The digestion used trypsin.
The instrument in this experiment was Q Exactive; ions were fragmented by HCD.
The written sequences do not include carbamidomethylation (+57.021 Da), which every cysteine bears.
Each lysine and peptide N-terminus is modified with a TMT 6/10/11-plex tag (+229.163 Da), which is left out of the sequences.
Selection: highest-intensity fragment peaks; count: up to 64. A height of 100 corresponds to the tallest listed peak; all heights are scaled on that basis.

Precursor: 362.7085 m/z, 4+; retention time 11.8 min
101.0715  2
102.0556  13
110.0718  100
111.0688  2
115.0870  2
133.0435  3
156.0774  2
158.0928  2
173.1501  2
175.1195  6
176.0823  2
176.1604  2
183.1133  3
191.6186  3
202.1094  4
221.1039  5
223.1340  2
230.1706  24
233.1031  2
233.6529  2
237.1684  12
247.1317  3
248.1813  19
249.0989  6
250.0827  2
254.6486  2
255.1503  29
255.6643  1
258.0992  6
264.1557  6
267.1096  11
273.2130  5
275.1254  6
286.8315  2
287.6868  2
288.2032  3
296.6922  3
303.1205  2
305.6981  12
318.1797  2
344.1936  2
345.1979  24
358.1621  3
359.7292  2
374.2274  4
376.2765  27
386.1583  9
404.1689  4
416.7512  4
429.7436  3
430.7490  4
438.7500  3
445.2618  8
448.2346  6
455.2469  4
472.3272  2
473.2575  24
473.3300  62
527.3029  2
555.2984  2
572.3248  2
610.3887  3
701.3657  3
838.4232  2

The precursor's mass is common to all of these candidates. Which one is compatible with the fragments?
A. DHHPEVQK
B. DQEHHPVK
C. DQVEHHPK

Candidate C. b and y ions matched in the spectrum: 2 for A, 3 for B and 12 for C.

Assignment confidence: 99%
Interpreted peaks: 101.07 [immonium Q], 102.06 [immonium E], 110.07 [immonium H], 230.17 [intact tag], 237.17 [y2^2], 247.13 [HH-CO internal], 249.10 [EH-H2O internal], 267.11 [EH internal], 275.13 [HH internal], 305.70 [y3^2], 345.20 [b1], 374.23 [y4^2], 376.28 [y1], 386.16 [EHH-H2O internal], 404.17 [EHH internal], 429.74 [y5-H2O^2], 438.75 [y5^2], 445.26 [a2], 455.25 [b2-H2O], 473.26 [b2], 473.33 [y2], 555.30 [b3-NH3], 572.32 [b3], 610.39 [y3], 701.37 [b4], 838.42 [b5]